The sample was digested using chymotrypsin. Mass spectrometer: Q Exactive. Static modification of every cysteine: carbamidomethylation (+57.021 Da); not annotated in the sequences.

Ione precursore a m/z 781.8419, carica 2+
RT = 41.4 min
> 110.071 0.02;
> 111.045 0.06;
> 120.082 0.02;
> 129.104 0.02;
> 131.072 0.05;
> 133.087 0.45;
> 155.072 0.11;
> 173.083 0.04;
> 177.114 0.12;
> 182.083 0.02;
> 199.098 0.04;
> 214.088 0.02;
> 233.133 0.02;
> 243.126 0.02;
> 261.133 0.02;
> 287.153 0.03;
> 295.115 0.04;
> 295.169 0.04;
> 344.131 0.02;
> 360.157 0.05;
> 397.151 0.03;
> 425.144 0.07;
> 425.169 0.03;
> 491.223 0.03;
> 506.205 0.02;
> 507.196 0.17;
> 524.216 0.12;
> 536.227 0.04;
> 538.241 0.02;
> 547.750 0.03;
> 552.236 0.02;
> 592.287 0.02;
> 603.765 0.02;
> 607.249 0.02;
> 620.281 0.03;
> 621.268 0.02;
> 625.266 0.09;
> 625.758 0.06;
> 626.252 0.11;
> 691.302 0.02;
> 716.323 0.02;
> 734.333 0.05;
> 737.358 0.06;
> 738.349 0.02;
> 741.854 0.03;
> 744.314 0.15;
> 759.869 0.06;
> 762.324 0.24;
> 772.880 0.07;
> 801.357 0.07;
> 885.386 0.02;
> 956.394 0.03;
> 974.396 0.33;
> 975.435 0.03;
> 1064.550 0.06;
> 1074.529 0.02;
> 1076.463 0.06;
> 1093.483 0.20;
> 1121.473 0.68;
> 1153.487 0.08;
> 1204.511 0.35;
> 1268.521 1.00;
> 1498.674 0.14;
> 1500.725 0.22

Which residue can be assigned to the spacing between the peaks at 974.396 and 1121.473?
A difference of 147.077 is observed; it matches phenylalanine (F), residue mass 147.068.

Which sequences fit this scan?
N(deam)GDHVTHPDFM(ox)LY, 0.98

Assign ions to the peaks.
182.083 [y1 +Y], 295.169 [y2 +L], 801.357 [y6], 425.144 [b4], 524.216 [b5 +V], 625.266 [b6 +T], 762.324 [b7 +H], 974.396 [b9 +PD], 1121.473 [b10 +F], 1268.521 [b11 +M(ox)], 691.302 [b12^2+ +L], 737.358 [y6-64], 506.205 [b5-18], 507.196 [b5-17], 607.249 [b6-18], 744.314 [b7-18], 956.394 [b9-18], 552.236 [b10-18^2+], 1204.511 [b11-64], 625.758 [b11-18^2+], 626.252 [b11-17^2+], 397.151 [a4], 734.333 [a7], 1093.483 [a10], 295.115 [int(FM(ox))], 360.157 [int(PDF)], 620.281 [int(PDFM(ox)L)], 110.071 [imm H], 120.082 [imm F]

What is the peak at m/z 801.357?
At m/z 801.357: y6, corresponding to the last 6 residues (PDFMLY), charge 1+.